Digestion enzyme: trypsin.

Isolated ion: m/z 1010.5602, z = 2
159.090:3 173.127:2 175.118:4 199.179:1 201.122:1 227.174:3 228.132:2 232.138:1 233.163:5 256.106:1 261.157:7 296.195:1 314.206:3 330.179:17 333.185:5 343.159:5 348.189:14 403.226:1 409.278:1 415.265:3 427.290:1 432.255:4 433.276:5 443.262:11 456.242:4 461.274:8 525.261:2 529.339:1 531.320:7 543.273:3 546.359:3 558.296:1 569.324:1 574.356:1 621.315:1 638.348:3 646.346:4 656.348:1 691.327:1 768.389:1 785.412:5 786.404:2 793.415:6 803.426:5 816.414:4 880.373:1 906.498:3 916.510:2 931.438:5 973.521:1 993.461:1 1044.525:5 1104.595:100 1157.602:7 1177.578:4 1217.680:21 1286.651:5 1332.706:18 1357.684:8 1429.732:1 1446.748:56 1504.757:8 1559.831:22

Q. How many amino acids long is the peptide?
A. The peptide is 18 residues long.

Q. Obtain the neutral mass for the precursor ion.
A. 2019.106 Da, from (m/z − 1.00728) × 2.

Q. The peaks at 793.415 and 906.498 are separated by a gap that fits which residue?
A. Subtraction gives 113.083, which matches the residue mass of leucine or isoleucine (L/I) (113.084).

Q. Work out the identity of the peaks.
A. int SL-CO = 173.127 | y1 = 175.118 | int LI-CO = 199.179 | int SL = 201.122 | int LI = 227.174 | int IN = 228.132 | y2 = 232.138 | a2 = 233.163 | b2 = 261.157 | int SLI-H2O = 296.195 | int SLI = 314.206 | b3-H2O = 330.179 | y3 = 333.185 | int IND = 343.159 | b3 = 348.189 | y4 = 432.255 | a4 = 433.276 | b4-H2O = 443.262 | int LIND = 456.242 | b4 = 461.274 | y5 = 531.320 | a5 = 546.359 | b5 = 574.356 | y6 = 646.346 | b7-H2O = 785.412 | b7-NH3 = 786.404 | y7 = 793.415 | b7 = 803.426 | y8 = 906.498 | b8 = 916.510 | y10 = 1104.595 | y11 = 1217.680 | y12 = 1332.706 | y13-NH3 = 1429.732 | y13 = 1446.748 | y14 = 1559.831

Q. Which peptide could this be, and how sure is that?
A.
#1 LFSLINDLPTLFDVVTGR: confident